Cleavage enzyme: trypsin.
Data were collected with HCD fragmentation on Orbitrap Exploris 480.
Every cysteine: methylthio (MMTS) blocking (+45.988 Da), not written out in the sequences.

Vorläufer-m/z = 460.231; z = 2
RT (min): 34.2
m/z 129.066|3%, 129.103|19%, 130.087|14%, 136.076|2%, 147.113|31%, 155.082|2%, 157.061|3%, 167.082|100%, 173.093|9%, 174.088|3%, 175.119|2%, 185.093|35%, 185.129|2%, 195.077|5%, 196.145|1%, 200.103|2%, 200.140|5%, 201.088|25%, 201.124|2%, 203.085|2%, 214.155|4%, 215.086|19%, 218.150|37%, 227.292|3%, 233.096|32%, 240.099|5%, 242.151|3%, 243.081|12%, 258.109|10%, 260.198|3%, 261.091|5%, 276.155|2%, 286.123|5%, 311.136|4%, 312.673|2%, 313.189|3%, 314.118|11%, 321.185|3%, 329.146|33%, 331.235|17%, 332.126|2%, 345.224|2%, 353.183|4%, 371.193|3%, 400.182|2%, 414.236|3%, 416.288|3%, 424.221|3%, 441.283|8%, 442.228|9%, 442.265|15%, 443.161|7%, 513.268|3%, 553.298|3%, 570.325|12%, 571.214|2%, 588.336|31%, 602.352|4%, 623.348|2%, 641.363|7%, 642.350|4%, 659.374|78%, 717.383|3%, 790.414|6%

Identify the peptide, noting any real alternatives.
EMAEQIAK
Conf.: 99%
Alternatives: -

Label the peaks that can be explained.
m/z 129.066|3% n/a, 129.103|19% y1-H2O, 130.087|14% y1-NH3, 136.076|2% n/a, 147.113|31% y1, 155.082|2% n/a, 157.061|3% n/a, 167.082|100% n/a, 173.093|9% internal AE-CO, 174.088|3% n/a, 175.119|2% n/a, 185.093|35% n/a, 185.129|2% internal IA, 195.077|5% n/a, 196.145|1% n/a, 200.103|2% n/a, 200.140|5% y2-H2O, 201.088|25% internal AE, 201.124|2% y2-NH3, 203.085|2% internal MA, 214.155|4% internal QI-CO, 215.086|19% n/a, 218.150|37% y2, 227.292|3% n/a, 233.096|32% a2, 240.099|5% internal EQ-H2O, 242.151|3% internal QI, 243.081|12% b2-H2O, 258.109|10% internal EQ, 260.198|3% n/a, 261.091|5% b2, 276.155|2% n/a, 286.123|5% n/a, 311.136|4% internal AEQ-H2O, 312.673|2% n/a, 313.189|3% internal QIA, 314.118|11% b3-H2O, 321.185|3% y6-H2O(2+), 329.146|33% internal AEQ, 331.235|17% y3, 332.126|2% b3, 345.224|2% n/a, 353.183|4% internal EQI-H2O, 371.193|3% internal EQI, 400.182|2% n/a, 414.236|3% n/a, 416.288|3% n/a, 424.221|3% n/a, 441.283|8% y4-H2O, 442.228|9% internal AEQI, 442.265|15% y4-NH3, 443.161|7% b4-H2O, 513.268|3% n/a, 553.298|3% n/a, 570.325|12% y5-H2O, 571.214|2% b5-H2O, 588.336|31% y5, 602.352|4% n/a, 623.348|2% n/a, 641.363|7% y6-H2O, 642.350|4% y6-NH3, 659.374|78% y6, 717.383|3% n/a, 790.414|6% y7

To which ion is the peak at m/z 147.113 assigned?
The ion y1 gives the peak at m/z 147.113; it corresponds to the last residue (K), charge 1+.

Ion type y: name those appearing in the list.
y1, y2, y3, y5, y6 and y7.

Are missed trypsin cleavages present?
No missed sites.